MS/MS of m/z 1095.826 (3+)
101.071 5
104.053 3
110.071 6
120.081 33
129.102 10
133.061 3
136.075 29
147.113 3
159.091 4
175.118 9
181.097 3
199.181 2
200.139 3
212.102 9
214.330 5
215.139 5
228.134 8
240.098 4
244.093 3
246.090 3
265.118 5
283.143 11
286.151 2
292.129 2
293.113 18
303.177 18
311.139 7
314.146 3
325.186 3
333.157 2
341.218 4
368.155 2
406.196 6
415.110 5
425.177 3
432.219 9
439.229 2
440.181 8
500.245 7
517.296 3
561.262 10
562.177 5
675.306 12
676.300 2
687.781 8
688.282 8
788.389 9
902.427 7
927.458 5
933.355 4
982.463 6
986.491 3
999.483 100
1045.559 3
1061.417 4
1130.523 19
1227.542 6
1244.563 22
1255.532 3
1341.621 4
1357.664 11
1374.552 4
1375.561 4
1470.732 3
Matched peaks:
175.118: y1 +R
303.177: y2 +Q
432.219: y3 +E
561.262: y4 +E
675.306: y5 +N
788.389: y6 +L
902.427: y7 +N
999.483: y8 +P
500.245: y8^2
1130.523: y9 +M
1244.563: y10 +N
1470.732: y12 +IL
286.151: y2-17
982.463: y8-17
1227.542: y10-17
200.139: internal-LN-28
212.102: internal-PN
228.134: internal-LN
244.093: internal-NE
246.090: internal-NM
265.118: internal-YE-28
283.143: internal-FY-28
293.113: internal-YE
311.139: internal-FY
314.146: internal-QNA
325.186: internal-PNL
333.157: internal-NAF
341.218: internal-ILN
406.196: internal-YEI
439.229: internal-PNLN
440.181: internal-FYE
101.071: immonium Q
104.053: immonium M
120.081: immonium F
136.075: immonium Y
Top candidate: ADN[+0.9840]NFNKEQQNAFYEILNMPNLNEEQR isolated at M+1, 10%; else ADNNFN[+0.9840]KEQQN[+0.9840]AFYEILNMPNLNEEQR, 10%; else ADNN[+0.9840]FNKEQQN[+0.9840]AFYEILNMPNLNEEQR, 5%; else ADN[+0.9840]NFNKEQQN[+0.9840]AFYEILNMPNLNEEQR, 5%
Observed mass: 3284.456 Da (M+1 peak)

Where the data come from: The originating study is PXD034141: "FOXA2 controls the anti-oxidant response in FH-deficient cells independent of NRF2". The analysed material came from Mus musculus. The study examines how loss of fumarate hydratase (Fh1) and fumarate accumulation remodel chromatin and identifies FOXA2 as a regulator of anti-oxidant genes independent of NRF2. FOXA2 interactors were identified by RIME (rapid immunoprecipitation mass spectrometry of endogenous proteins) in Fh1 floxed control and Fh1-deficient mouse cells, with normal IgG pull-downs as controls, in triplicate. Digestion enzyme: trypsin. The fragmentation method was HCD, and the measurements were made on Q Exactive HF.